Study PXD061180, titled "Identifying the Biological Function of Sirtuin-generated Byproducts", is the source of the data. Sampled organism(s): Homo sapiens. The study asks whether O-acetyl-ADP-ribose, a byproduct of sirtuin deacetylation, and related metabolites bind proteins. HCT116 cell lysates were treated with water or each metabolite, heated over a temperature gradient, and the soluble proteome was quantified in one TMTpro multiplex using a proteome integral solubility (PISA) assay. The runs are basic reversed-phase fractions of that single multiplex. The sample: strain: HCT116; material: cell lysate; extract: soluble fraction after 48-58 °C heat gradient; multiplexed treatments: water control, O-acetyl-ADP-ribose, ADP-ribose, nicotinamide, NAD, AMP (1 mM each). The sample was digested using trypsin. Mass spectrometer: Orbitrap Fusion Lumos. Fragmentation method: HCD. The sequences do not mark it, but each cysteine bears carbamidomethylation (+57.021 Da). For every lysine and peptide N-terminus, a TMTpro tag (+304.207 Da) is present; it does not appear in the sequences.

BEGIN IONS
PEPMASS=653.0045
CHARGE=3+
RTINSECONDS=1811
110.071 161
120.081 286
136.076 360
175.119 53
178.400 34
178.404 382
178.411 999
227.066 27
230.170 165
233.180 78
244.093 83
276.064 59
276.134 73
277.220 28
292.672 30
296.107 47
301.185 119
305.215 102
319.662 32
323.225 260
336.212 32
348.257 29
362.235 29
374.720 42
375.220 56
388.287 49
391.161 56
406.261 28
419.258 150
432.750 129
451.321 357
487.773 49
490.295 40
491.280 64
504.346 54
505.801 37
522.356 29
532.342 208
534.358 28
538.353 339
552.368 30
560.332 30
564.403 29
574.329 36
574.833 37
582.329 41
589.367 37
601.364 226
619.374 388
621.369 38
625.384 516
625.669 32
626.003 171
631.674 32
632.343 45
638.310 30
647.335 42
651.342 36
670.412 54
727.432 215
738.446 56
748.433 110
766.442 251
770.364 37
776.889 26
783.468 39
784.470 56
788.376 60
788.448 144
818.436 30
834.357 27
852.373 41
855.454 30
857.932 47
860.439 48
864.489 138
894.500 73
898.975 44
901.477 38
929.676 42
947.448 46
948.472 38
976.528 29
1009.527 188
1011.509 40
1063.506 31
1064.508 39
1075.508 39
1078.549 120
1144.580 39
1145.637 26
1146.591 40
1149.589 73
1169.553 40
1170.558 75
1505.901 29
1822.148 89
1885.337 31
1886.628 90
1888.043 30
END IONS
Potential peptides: {"NLSFQDCYSSK": 0.99}
Elemental formula: C73[13C]14H135N17[15N]4O27S; Theoretical neutral mass: 1955.9908 Da; Explained intensity: 42%; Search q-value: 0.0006; Source protein: Enoyl-CoA hydratase, mitochondrial (ECHS1, P30084); Measured neutral mass: 1955.992 Da
Peaks accounted for: 451.321 (y(1) +K) | 538.353 (y(2) +S) | 625.384 (y(3) +S) | 788.448 (y(4) +Y) | 948.472 (y(5) +C) | 1063.506 (y(6) +D) | 419.258 (b(1) +N) | 532.342 (b(2) +L) | 619.374 (b(3) +S) | 766.442 (b(4) +F) | 894.500 (b(5) +Q) | 1009.527 (b(6) +D) | 1169.553 (b(7) +C) | 601.364 (b(3)-H2O) | 748.433 (b(4)-H2O) | 504.346 (a(2)) | 738.446 (a(4)) | 647.335 (precursor-NH3+++) | 391.161 (internal-FQD) | 120.081 (imm(F)) | 136.076 (imm(Y)) | 305.215 (tag ion) | 1064.508 (y(6) isotope)